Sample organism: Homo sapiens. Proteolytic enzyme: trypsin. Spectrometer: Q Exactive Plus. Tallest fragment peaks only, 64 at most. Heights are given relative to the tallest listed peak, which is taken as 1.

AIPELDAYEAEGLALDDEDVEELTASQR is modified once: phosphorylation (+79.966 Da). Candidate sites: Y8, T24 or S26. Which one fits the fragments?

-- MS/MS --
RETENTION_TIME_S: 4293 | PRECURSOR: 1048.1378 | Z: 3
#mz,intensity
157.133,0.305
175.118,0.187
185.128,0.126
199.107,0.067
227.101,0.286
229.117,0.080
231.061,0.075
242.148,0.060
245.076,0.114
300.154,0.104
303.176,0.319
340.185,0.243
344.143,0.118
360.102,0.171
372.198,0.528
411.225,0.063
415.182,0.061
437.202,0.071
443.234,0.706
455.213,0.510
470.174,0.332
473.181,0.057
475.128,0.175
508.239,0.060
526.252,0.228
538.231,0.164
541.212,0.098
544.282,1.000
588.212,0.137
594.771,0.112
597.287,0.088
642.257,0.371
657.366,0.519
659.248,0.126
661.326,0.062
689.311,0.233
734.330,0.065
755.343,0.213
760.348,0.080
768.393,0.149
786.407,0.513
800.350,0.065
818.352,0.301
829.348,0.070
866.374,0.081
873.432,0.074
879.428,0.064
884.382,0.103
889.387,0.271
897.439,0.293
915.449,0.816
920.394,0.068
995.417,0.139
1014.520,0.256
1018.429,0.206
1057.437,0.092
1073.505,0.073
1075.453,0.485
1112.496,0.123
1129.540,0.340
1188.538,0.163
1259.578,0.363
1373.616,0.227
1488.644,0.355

The evidence from y3+ at 470.174 and y4+ at 541.212 fits S26 and not T24. Checked against y3+ at 470.174, y5+ at 642.257 and y6+ at 755.343: S26 fits, no fit for Y8. The modification resides on S26; written in full, AIPELDAYEAEGLALDDEDVEELTAS[Phospho]QR.

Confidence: very high
Assignments: 157.133 [a2+]; 175.118 [y1+]; 185.128 [b2+]; 199.107 [int PE-CO]; 227.101 [int PE]; 229.117 [int LD]; 231.061 [int DD]; 242.148 [int GLA]; 245.076 [int DE]; 300.154 [int LDA]; 303.176 [y2+]; 340.185 [int IPE]; 344.143 [int LDD]; 360.102 [int DDE]; 372.198 [y3-H3PO4+]; 411.225 [b4+]; 415.182 [int ALDD]; 443.234 [y4-H3PO4+]; 455.213 [int PELD]; 470.174 [y3+]; 475.128 [int DDED]; 526.252 [int PELDA]; 541.212 [y4+]; 544.282 [y5-H3PO4+]; 642.257 [y5+]; 657.366 [y6-H3PO4+]; 689.311 [int PELDAY]; 755.343 [y6+]; 786.407 [y7-H3PO4+]; 866.374 [y7-H2O+]; 873.432 [b8+]; 884.382 [y7+]; 915.449 [y8-H3PO4+]; 995.417 [y8-H2O+]; 1014.520 [y9-H3PO4+]; 1073.505 [b10+]; 1112.496 [y9+]; 1129.540 [y10-H3PO4+]; 1259.578 [b12+]; 1373.616 [y12-H3PO4+]; 1488.644 [y13-H3PO4+]